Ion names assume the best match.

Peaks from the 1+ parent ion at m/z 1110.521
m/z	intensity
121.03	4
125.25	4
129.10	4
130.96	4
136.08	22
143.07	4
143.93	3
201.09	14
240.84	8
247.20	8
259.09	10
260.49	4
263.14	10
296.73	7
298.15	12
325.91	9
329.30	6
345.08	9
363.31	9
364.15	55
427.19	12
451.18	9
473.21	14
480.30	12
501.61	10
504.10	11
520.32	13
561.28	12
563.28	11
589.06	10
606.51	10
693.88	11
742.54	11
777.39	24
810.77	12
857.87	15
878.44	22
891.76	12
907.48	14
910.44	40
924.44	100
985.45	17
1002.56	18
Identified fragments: 561.28 = y4, 910.44 = y7, 201.09 = b2, 364.15 = b3, 777.39 = b7, 136.08 = Y immonium
Best hit: AEYVSAREW
Match probability: 95%
Other contenders: none in contention
Molecular formula: C50H71N13O16
Calculated mass: 1109.5142 Da
Matched intensity: 27%
From protein: Splicing factor 3B subunit 1 (SF3B1, O75533)
Species: Homo sapiens
Neutral mass: 1109.514 Da

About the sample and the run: The sample was taken from Homo sapiens. Sample details: strain: C8166; material: T cell line cells; treatment: HIV-1 IIIB infection; extract: HLA class I-bound peptides (W6/32 immunoprecipitation). No protease was added before measurement. The data come from Orbitrap Fusion Lumos.